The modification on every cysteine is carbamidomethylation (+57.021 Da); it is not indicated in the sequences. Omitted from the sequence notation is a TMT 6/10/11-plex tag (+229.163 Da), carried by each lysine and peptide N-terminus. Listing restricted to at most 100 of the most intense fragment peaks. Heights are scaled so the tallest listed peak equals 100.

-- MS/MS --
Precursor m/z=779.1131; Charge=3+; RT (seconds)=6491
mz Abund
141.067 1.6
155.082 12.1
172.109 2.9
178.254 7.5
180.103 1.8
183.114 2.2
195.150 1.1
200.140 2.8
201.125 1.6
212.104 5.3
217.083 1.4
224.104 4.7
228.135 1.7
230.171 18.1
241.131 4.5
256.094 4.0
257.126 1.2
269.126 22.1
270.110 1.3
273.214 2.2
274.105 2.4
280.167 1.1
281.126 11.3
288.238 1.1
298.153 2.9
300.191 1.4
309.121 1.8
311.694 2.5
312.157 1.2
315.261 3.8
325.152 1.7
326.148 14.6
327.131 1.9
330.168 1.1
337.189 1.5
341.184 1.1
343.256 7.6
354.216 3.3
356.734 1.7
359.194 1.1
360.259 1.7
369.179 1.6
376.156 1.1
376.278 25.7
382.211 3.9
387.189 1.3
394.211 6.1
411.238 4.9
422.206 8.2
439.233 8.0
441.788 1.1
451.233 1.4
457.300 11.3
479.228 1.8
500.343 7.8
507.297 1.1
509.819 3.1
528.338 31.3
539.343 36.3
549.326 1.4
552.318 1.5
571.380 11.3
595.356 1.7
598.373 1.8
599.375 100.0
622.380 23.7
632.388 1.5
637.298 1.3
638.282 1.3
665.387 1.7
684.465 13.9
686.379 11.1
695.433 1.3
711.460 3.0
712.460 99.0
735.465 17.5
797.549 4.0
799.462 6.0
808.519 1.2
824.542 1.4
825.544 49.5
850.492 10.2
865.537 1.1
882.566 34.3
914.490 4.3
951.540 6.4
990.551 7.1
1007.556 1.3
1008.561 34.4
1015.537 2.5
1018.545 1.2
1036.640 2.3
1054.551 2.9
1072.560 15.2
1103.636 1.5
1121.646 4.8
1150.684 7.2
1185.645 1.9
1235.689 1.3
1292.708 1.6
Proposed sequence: LNAAIIGPGNIGTDLM(ox)YK (confident)
Modified residues: oxidation on M16; Chemical formula: C99[13C]8H177N23[15N]2O30S; Theoretical neutral mass: 2334.3023 Da; Explained intensity: 85%; Cleavages seen: 16 of 17; Protein's organism: Desulfitobacterium hafniense; Neutral mass: 2334.317 Da; Residues the ladder does not order: P8-G9
Assigned peaks: 376.278: y1; 539.343: y2; 686.379: y3; 799.462: y4; 914.490: y5; 1015.537: y6; 1072.560: y7; 1185.645: y8; 343.256: b1; 457.300: b2; 528.338: b3; 599.375: b4; 712.460: b5; 825.544: b6; 882.566: b7; 1036.640: b9; 1150.684: b10; 622.380: y3-CH4SO; 735.465: y4-CH4SO; 850.492: y5-CH4SO; 951.540: y6-CH4SO; 1008.561: y7-CH4SO; 1054.551: y7-H2O; 1121.646: y8-CH4SO; 1235.689: y9-CH4SO; 1292.708: y10-CH4SO; 695.433: b5-NH3; 808.519: b6-NH3; 865.537: b7-NH3; 315.261: a1; 500.343: a3; 571.380: a4; 684.465: a5; 797.549: a6; 155.082: int(GP); 200.140: int(NI-CO); 212.104: int(GPG); 217.083: int(TD); 228.135: int(NI); 256.094: int(GTD-H2O); 257.126: int(NAA); 269.126: int(PGN); 274.105: int(GTD); 312.157: int(TDL-H2O); 326.148: int(GPGN); 330.168: int(TDL); 376.156: int(DLM(ox)); 382.211: int(PGNI); 387.189: int(IGTD); 439.233: int(PGNIG); 230.171: cleaved tag

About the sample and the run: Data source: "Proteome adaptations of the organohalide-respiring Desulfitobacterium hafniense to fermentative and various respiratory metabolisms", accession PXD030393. In terms of species, the sample is from Desulfitobacterium hafniense DCB-2. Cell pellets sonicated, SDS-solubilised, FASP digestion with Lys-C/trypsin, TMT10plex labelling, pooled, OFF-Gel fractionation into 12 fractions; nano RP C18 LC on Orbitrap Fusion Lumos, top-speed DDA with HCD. Recorded for this sample: strain: DCB-2; material: cells; extract: OFF-Gel peptide fraction; fraction: 07. Proteolysis: trypsin. Instrument: Orbitrap Fusion Lumos (fragmentation by HCD).